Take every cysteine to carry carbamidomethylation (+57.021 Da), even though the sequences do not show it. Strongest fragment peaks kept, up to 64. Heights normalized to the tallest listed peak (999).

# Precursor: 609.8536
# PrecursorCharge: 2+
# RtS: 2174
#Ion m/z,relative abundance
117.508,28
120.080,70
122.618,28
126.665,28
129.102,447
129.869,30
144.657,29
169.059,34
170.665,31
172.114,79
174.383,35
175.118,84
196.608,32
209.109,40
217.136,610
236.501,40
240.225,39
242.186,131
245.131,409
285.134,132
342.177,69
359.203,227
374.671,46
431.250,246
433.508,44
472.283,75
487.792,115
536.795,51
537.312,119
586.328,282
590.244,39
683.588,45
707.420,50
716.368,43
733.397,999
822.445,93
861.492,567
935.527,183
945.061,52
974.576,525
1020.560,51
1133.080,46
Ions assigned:
175.118: y1 +R
359.203: y3 +PS
472.283: y4 +I
586.328: y5 +N
733.397: y6 +F
861.492: y7 +K
431.250: y7++
974.576: y8 +I
487.792: y8++
245.131: b2 +MI
342.177: y3-NH3
716.368: y6-NH3
217.136: a2
242.186: int(IK)
120.080: Imm-F
Likeliest peptide: MIIKFNIPSR - near certain, 99%
Modifications: none
Chemical formula: C56H95N15O13S
Monoisotopic mass: 1217.6954 Da
Mass error: -2.3 ppm
Explained intensity: 70%
Bond coverage: 7 of 9
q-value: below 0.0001
Protein's organism: Flavobacterium johnsoniae
Measured neutral mass: 1217.693 Da
Residues whose order the peaks leave open: M1-I2, P8-S9

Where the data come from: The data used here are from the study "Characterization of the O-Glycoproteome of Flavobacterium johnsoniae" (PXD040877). The sample analysed here came from Flavobacterium johnsoniae UW101. Sample conditions: strain: UW101; extract: SDS-PAGE gel bands, trypsin digest. For digestion, trypsin was used. Acquired on Orbitrap Fusion Lumos.